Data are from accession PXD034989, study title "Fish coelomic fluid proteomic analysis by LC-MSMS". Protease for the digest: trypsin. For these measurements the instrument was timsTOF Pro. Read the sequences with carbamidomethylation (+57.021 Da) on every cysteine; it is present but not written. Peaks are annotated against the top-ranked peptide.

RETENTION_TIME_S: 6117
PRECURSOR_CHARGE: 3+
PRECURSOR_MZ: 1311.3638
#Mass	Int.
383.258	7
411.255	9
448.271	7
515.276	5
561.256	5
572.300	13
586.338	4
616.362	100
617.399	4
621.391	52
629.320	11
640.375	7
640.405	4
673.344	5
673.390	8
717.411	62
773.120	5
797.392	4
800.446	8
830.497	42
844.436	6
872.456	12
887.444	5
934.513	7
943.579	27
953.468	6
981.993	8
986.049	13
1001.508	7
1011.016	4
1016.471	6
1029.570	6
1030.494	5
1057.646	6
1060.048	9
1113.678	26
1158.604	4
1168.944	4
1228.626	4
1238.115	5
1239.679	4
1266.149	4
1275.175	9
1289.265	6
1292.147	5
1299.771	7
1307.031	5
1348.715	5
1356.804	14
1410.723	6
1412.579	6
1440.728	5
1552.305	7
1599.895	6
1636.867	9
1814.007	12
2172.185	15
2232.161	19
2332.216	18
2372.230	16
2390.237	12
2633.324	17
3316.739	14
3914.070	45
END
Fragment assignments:
448.271,y(4)
616.362,y(6) +PA
717.411,y(7) +T
830.497,y(8) +L
943.579,y(9) +L
1113.678,y(11) +GI
1299.771,y(12) +W
1356.804,y(13) +G
1599.895,y(15) +GW
800.446,y(15)++
1814.007,y(17) +LT
411.255,b(4)
621.391,b(6) +PL
934.513,b(9) +PES
2232.161,b(23)
2390.237,b(25) +TG
2633.324,b(27) +WG
3316.739,b(33)
2372.230,b(25)-H2O
Interpretation: VTPIPLPESGQDLVDTVGGSGVLTGWGWGILLTPATSLK
P(correct): 0.90
Modified residues: none
Formula: C180H287N43O55
Calculated monoisotopic mass: 3931.0983 Da
Precursor mass error: -7.3 ppm
Cleavages seen: 15 of 38
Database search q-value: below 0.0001
Precursor neutral mass: 3931.070 Da